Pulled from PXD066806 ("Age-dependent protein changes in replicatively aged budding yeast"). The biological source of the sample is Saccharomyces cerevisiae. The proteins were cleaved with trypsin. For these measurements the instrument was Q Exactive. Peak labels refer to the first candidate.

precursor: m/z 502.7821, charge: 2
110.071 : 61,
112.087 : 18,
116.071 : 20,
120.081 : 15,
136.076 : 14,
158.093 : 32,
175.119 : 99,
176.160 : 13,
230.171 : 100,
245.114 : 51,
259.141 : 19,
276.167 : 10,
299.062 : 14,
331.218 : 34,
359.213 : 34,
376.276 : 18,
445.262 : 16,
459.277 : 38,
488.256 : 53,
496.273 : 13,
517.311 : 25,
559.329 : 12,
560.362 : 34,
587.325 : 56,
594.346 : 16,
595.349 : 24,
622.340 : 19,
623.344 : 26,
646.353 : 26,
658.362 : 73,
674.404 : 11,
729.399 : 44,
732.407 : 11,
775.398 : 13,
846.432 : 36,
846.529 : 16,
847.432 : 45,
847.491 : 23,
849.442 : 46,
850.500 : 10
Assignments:
- y1, 175.119
- y2, 276.167
- y5, 517.311
- y6, 646.353
- b1, 359.213
- b2, 488.256
- b3, 587.325
- b4, 658.362
- b5, 729.399
- y1-NH3, 158.093
- y2-NH3, 259.141
- a1, 331.218
- a3, 559.329
- R-NH3 immonium, 112.087
- intact tag, 230.171
Putative IDs:
* [TMT6plex]-EEVAATR (99%)
Modified residues: a TMT 6/10/11-plex tag on the N-terminus
Elemental formula: C39[13C]4H74N11[15N]O15
Precursor mass error: -0.5 ppm
Backbone bonds with an ion: 6 of 6
Species: Saccharomyces cerevisiae
Measured neutral mass: 1003.550 Da